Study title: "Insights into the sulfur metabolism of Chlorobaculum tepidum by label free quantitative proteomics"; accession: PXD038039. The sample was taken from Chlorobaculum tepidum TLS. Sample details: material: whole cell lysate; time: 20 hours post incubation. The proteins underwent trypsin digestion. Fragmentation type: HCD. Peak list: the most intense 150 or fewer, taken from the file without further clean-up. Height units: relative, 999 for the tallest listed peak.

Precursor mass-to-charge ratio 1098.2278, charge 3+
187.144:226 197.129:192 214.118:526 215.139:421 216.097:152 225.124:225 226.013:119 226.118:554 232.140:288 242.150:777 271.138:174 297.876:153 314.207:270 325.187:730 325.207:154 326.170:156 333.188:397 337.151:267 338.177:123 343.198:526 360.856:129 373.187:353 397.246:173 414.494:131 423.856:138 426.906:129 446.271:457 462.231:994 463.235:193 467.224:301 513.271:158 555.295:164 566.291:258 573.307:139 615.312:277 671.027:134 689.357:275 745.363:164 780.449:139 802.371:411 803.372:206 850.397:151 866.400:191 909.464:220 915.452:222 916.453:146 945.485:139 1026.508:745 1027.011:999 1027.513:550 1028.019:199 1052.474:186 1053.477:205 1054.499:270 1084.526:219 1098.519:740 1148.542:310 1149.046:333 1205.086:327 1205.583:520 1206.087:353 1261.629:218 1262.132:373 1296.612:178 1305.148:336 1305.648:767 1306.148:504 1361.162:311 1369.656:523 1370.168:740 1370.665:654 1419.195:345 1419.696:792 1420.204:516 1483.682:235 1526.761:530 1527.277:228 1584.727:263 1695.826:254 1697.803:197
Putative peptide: LQTLVESIIEDYLGINYRQEIPQDTADR, high
Calculated mass: 3291.6623 Da
Precursor error: -0.2 ppm
Share of listed intensity explained: 57%
Backbone bonds with an ion: 12 of 27
Organism: Chlorobaculum tepidum
Peak assignments:
- b2-NH3, 225.124
- b2, 242.150
- internal TLV, 314.207
- b3-H2O, 325.187
- b3-NH3, 326.170
- b3, 343.198
- y4, 462.231
- y4 M+1, 463.235
- y7, 802.371
- y7 M+1, 803.372
- y8, 915.452
- y8 M+1, 916.453
- y17^2+, 1026.508
- y17^2+ M+1, 1027.011
- y17^2+ M+2, 1027.513
- y17^2+ M+3, 1028.019
- y19^2+, 1148.542
- y19^2+ M+1, 1149.046
- y20^2+, 1205.086
- y20^2+ M+1, 1205.583
- y20^2+ M+2, 1206.087
- y21^2+, 1261.629
- y21^2+ M+1, 1262.132
- y22^2+, 1305.148
- y22^2+ M+1, 1305.648
- y22^2+ M+2, 1306.148
- y23-NH3^2+, 1361.162
- y23^2+, 1369.656
- y23^2+ M+1, 1370.168
- y23^2+ M+2, 1370.665
- y24^2+, 1419.195
- y24^2+ M+1, 1419.696
- y24^2+ M+2, 1420.204